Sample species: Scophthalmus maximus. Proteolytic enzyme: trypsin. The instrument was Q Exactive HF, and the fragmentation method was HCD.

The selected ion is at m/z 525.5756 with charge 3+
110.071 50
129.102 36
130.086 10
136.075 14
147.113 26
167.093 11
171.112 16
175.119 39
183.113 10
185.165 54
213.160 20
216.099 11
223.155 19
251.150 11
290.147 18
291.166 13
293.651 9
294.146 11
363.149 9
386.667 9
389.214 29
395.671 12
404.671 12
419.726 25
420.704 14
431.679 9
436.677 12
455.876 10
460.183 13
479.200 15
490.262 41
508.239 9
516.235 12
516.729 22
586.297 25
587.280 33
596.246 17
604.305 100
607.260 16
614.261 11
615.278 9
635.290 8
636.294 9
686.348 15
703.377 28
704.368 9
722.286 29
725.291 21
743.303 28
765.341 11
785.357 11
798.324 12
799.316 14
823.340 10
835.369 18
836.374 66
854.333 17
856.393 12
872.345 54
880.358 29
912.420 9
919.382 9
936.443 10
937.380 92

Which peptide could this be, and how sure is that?
ELHSM(ox)EEVNTVDR (prob. 0.99)

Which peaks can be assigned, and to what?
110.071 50 immonium H
129.102 36 ?
130.086 10 ?
136.075 14 ?
147.113 26 ?
167.093 11 ?
171.112 16 ?
175.119 39 y1
183.113 10 ?
185.165 54 ?
213.160 20 ?
216.099 11 int(NT)
223.155 19 int(LH-28)
251.150 11 int(LH)
290.147 18 y2
291.166 13 ?
293.651 9 y5-18(2+)
294.146 11 y5-17(2+)
363.149 9 b6-18(2+)
386.667 9 ?
389.214 29 y3
395.671 12 ?
404.671 12 ?
419.726 25 ?
420.704 14 ?
431.679 9 ?
436.677 12 b7(2+)
455.876 10 ?
460.183 13 ?
479.200 15 ?
490.262 41 y4
508.239 9 ?
516.235 12 ?
516.729 22 ?
586.297 25 y5-18
587.280 33 y5-17
596.246 17 b5-18
604.305 100 y5
607.260 16 ?
614.261 11 b5
615.278 9 ?
635.290 8 ?
636.294 9 ?
686.348 15 y6-17
703.377 28 y6
704.368 9 ?
722.286 29 ?
725.291 21 b6-18
743.303 28 b6
765.341 11 ?
785.357 11 ?
798.324 12 ?
799.316 14 ?
823.340 10 ?
835.369 18 ?
836.374 66 ?
854.333 17 b7-18
856.393 12 ?
872.345 54 b7
880.358 29 ?
912.420 9 ?
919.382 9 ?
936.443 10 ?
937.380 92 ?

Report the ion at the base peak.
m/z 604.305 is assigned as y5, that is, the last 5 residues (NTVDR), charge 1+.